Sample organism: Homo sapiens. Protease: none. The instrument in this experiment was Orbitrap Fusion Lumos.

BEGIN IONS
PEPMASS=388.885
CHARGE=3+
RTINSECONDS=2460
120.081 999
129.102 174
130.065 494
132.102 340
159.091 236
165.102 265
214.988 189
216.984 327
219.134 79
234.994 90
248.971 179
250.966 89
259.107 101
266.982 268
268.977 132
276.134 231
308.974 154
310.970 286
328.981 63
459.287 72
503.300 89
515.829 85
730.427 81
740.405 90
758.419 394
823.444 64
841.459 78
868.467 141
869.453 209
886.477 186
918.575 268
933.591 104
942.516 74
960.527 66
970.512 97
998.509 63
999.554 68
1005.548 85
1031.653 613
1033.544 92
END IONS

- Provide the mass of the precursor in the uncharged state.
  Using (m/z − 1.00728) × 3, the mass is 1163.633 Da.

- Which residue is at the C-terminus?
  Residue: leucine or isoleucine (L/I).

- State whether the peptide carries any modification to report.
  No, none to report.

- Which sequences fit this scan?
  FQKVKEWSL
Probability correct: 0.99

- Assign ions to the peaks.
  120.081,imm(F)
132.102,y1
159.091,imm(W)
219.134,y2
259.107,b2-NH3
276.134,b2
503.300,b4
999.554,y8-H2O
1005.548,a8
1033.544,b8

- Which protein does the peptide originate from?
  E3 ubiquitin-protein ligase MARCHF6 (MARCHF6, O60337), residues 707 to 715.